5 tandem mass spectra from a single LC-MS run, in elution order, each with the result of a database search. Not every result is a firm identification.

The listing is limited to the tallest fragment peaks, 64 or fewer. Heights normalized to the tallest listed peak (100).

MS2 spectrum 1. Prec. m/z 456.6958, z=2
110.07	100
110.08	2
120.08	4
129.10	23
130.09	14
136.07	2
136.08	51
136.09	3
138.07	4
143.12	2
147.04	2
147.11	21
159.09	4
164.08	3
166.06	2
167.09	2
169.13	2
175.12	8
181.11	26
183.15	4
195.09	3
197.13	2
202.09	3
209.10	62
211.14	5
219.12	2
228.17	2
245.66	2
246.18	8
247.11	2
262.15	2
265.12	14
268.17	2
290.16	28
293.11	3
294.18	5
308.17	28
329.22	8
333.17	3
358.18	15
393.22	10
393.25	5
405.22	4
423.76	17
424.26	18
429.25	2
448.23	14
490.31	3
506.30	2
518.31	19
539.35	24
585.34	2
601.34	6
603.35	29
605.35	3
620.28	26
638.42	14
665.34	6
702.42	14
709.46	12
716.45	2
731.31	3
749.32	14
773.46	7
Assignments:
  136.08 Imm-Y
  159.09 Imm-W
  175.12 y1
  262.15 y2
  265.12 a2
  293.11 b2
  448.23 y3
  620.28 y5
  731.31 y6-H2O
  749.32 y6
Suggested sequence: YEGDWSR (75%)
Observed mass: 911.377 Da

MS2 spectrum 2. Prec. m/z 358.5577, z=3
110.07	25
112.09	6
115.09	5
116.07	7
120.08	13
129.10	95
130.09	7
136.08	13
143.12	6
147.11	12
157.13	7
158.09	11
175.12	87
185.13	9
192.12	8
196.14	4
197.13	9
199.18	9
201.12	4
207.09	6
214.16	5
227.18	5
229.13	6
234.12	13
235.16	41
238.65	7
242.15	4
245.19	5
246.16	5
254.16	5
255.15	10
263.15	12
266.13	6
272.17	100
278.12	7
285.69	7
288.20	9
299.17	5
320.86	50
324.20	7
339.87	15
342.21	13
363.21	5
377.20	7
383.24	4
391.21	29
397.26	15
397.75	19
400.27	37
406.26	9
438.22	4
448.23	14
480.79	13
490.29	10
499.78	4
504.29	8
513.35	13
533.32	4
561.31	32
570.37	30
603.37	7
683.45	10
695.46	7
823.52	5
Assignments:
  112.09 Imm-R-NH3
  129.10 y1-H2O
  130.09 y1-NH3
  136.08 Imm-Y
  147.11 y1
  192.12 y3-NH3++
  242.15 int. ALG
  285.69 y5++
  363.21 a3
  383.24 y3-NH3
  391.21 b3
  400.27 y3
  504.29 b4
  513.35 y4
  533.32 a5
  561.31 b5
  570.37 y5
  683.45 y6
Suggested sequence: RYALGIRPK (98%)
Backbone bonds with an ion: 5 of 8 | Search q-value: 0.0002 | Observed mass: 1072.651 Da | Order not fixed by the main ion series: R1-A3, R7-P8

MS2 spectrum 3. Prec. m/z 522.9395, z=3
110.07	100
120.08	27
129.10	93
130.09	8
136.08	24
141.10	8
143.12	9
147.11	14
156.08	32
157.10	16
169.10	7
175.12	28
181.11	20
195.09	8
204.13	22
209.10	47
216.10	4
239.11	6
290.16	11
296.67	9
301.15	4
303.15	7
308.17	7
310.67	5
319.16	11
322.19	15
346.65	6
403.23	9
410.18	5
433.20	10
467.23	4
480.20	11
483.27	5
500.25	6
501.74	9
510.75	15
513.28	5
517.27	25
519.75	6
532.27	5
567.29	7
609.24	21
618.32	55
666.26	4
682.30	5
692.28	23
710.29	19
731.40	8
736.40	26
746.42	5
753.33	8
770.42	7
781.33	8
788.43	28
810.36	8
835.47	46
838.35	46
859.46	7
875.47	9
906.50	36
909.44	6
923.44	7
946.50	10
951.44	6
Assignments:
  110.07 Imm-H
  120.08 Imm-F
  156.08 y1
  303.15 y2
  310.67 b6++
  467.23 b9-H2O++
  483.27 b5
  510.75 b10-H2O++
  519.75 b10++
  567.29 b11-H2O++
Suggested sequence: GRPATHTETSILFH (50%)
Observed mass: 1565.797 Da

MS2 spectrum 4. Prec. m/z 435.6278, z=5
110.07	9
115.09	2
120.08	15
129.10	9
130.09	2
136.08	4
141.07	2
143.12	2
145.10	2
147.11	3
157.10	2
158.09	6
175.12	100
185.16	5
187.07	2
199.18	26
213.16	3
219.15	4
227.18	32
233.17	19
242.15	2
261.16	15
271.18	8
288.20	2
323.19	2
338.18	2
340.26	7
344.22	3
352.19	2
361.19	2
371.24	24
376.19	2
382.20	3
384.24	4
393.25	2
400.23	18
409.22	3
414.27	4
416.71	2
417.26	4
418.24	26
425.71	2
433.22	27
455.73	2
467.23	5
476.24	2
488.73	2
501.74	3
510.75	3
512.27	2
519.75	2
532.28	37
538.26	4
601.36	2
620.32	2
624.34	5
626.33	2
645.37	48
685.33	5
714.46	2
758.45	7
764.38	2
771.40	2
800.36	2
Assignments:
  110.07 Imm-H
  120.08 Imm-F
  242.15 y3-H2O
  352.19 b7-H2O++
  361.19 b7++
  382.20 y7++
  416.71 b8-H2O++
  425.71 b8++
  455.73 y8++
  467.23 b9-H2O++
  476.24 b9++
  510.75 b10-H2O++
  512.27 y9++
  519.75 b10++
  620.32 b6
  626.33 y6
Suggested sequence: GRPATHTETSILFHTQHLGA (90%)
Backbone bonds with an ion: 9 of 19 | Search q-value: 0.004 | Observed mass: 2173.103 Da | Order not fixed by the main ion series: G1-H6, T15-A20

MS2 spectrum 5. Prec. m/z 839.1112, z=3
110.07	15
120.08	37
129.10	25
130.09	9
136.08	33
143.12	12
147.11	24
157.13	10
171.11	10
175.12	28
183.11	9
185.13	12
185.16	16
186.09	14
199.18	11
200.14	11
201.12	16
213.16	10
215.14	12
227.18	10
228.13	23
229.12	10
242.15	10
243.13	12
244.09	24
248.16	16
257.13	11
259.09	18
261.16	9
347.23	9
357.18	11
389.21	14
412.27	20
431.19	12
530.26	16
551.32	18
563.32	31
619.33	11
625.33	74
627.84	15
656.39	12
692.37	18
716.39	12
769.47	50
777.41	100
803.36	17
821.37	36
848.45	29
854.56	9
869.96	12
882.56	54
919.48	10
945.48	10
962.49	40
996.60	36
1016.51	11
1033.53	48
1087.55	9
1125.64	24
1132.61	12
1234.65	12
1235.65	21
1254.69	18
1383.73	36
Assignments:
  120.08 Imm-F
  129.10 y1-H2O
  130.09 y1-NH3
  143.12 int. VA-CO
  147.11 y1
  157.13 int. AI-CO
  171.11 int. VA
  183.11 int. VT-H2O
  185.13 int. AI
  186.09 int. AN
  199.18 int. LL-CO
  200.14 int. LN-CO
  201.12 int. VT
  227.18 int. LL
  228.13 int. LN
  229.12 int. EV
  244.09 int. NE
  248.16 y2
  259.09 int. EE
  261.16 int. FL
  347.23 y3
  357.18 int. LNE
  389.21 y7++
  412.27 b4
  431.19 int. PEGF
  530.26 int. PEGFV
  551.32 y5
  563.32 b10++
  619.33 b11-NH3++
  627.84 b11++
  656.39 b6
  692.37 b12++
  769.47 b7
  777.41 y7
  848.45 y8
  854.56 a8
  869.96 b16++
  882.56 b8
  945.48 y9-NH3
  962.49 y9
  996.60 b9
  1016.51 y10-NH3
  1033.53 y10
  1125.64 b10
  1132.61 y11
  1254.69 b11
  1383.73 b12
Suggested sequence: AAIRPFLLNEEEVANAPEGFVTK (99%)
Backbone bonds with an ion: 16 of 22 | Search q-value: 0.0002 | Observed mass: 2514.312 Da | Order not fixed by the main ion series: A1-R4, P5-F6, P17-E18, G19-F20

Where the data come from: The peptides come from proteins digested with trypsin. Note that the data were acquired on Orbitrap Exploris 480 with HCD fragmentation.